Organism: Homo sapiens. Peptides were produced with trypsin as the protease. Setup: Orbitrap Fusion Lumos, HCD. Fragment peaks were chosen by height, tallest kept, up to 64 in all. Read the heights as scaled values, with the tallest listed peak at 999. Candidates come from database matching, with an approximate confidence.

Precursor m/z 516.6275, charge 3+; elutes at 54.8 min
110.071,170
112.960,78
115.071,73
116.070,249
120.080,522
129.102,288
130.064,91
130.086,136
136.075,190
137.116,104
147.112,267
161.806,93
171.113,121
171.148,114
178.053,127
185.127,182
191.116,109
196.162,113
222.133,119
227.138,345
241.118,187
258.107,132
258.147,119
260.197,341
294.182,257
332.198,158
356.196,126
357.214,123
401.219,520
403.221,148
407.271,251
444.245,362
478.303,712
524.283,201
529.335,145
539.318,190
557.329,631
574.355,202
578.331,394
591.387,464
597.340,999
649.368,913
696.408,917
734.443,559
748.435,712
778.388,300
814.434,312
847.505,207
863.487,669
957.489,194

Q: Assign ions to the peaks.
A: y1 147.11, y2 260.20, y4 478.30, y5 591.39, y6 734.44, y7 863.49, b3 357.21, b4 444.25, b5 557.33, b7 814.43, b8 957.49, y1-H2O 129.10, y1-NH3 130.09, y5-NH3 574.36, b5-H2O 539.32, a5 529.34, internal IAF 332.20, immonium F 120.08

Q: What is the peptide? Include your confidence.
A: KVESLQEE[Methyl]IAFLK 90%

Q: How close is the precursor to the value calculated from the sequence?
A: The calculated m/z comes out at 516.6275, for an error of 0.0 ppm.

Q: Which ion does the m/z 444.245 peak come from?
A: m/z 444.245 is due to b4, that is, the first 4 residues (KVES), charge 1+.

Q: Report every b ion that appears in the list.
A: b3, b4, b5, b7 and b8.